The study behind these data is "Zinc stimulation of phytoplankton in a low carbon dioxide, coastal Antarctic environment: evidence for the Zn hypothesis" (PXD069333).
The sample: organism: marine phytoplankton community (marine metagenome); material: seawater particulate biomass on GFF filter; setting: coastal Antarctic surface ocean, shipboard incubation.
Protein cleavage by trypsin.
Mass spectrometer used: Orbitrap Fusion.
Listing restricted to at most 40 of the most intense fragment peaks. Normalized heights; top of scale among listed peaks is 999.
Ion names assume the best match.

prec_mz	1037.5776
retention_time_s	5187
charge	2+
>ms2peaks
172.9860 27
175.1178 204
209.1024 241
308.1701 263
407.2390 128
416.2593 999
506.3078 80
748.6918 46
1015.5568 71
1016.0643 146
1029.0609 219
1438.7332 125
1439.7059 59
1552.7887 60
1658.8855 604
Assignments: 175.1178 = y1+ +R, 416.2593 = y4+ +GAL, 209.1024 = b2+ +AH, 308.1701 = b3+ +V, 407.2390 = b4+ +V, 506.3078 = b5+ +V, 1658.8855 = b16+, 1438.7332 = y14-NH3+, 1029.0609 = precursor-NH3++
Peptide: AHVVVIAATNRPNSIDGALR, probability 0.90
Mods: none
Chemical formula: C89H152N30O27
Calculated monoisotopic mass: 2073.1443 Da
Error: -1.8 ppm
Bonds covered: 6 of 19
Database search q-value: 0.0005
Measured neutral mass: 2073.141 Da
Residues whose order the peaks leave open: A1-H2, I6-D16, G17-L19